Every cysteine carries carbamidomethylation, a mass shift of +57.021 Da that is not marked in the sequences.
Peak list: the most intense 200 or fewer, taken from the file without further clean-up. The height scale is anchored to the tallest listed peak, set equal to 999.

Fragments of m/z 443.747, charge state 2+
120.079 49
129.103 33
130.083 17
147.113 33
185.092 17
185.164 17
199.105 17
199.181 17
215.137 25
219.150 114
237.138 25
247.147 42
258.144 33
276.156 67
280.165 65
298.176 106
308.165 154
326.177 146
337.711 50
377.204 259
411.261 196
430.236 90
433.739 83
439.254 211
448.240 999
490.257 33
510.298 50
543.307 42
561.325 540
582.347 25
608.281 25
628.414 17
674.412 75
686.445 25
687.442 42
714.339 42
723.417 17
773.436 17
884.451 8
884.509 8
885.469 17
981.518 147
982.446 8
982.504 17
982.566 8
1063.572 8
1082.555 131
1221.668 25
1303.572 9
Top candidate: (pyro)-QTIIATEK (99%)
Modified residues: cyclisation to pyroglutamate on the N-terminus | Chemical formula: C39H67N9O14 | Matched intensity: 74% | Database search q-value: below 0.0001 | Neutral mass: 885.479 Da
Explained peaks: 147.113 y1, 276.156 y2, 377.204 y3, 448.240 y4, 561.325 y5, 674.412 y6, 337.711 y6++, 326.177 b3, 439.254 b4, 510.298 b5, 129.103 y1-H2O, 258.144 y2-H2O, 430.236 y4-H2O, 543.307 y5-H2O, 308.165 b3-H2O, 185.092 a2, 298.176 a3, 411.261 a4, 215.137 internal-TI

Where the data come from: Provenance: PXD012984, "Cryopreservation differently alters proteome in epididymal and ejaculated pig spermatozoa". Sample organism: Sus scrofa domesticus. Recorded for this sample: material: spermatozoa. The proteins underwent trypsin digestion. These spectra were measured on TripleTOF 5600.